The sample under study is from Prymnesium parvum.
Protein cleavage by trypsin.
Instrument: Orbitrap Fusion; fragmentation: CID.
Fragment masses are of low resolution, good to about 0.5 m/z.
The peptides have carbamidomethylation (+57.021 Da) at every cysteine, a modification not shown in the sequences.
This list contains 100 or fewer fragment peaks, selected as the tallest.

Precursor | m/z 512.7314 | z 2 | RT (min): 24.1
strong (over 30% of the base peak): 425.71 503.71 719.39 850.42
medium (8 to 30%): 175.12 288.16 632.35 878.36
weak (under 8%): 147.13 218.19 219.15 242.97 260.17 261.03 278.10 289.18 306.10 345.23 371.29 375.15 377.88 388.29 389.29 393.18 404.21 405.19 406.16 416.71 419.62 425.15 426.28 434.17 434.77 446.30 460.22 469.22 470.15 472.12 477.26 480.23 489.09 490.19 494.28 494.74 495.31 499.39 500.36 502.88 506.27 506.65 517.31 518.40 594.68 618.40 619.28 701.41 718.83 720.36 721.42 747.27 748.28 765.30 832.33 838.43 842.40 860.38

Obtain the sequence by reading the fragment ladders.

The precursor has m/z 512.7314 and charge 2+, which gives a neutral mass of 1023.448 Da.

y series (read from the C-terminus; start 19.018, water plus a proton):
y2 260.17: +241.15 = a mass that would fit K/Q + L/I
y3 389.29: +129.12 = E
y4 517.31: +128.02 = K/Q
y5 632.35: +115.04 = D
y6 719.39: +87.04 = S
y7 850.42: +131.03 = M
Taking the last y ion from MH+ leaves 174.04 = a gap consistent with S + S

The b-ion series, read from the N-terminus, with a start of 1.007 (one proton):
b2 175.12: +174.11 = a gap consistent with S + S
b3 306.10: +130.98 = M
b4 393.18: +87.08 = S
b 765.30: +372.12 = a gap consistent with W + W
b 878.36: +113.06 = L/I
Step from the last b ion to MH+ less water: 128.08 = K/Q

From these steps alone: [174.11 Da]MSD(K/Q)EL(K/Q). L stands for leucine or isoleucine, which have the same mass.

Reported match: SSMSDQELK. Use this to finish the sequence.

SS weighs 174.064, for the gap of 174.11.
Peptide mass: 1023.454 Da (calculated).

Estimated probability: 99%
Peak identities: {"y2": 260.17, "y3": 389.29, "y4": 517.31, "y5": 632.35, "y6": 719.39, "y7": 850.42, "y7^2": 425.71, "y8^2": 469.22, "b2": 175.12, "b3": 306.10, "b4": 393.18, "b7": 765.30, "b8": 878.36, "y4-NH3": 500.36, "b3-H2O": 288.16, "b4-H2O": 375.15, "b5-H2O": 490.19, "b6-NH3": 619.28, "b7-H2O": 747.27, "b8-H2O": 860.38, "parent-H2O^2": 503.71, "y4 M+1": 518.40, "y6 M+1": 720.36}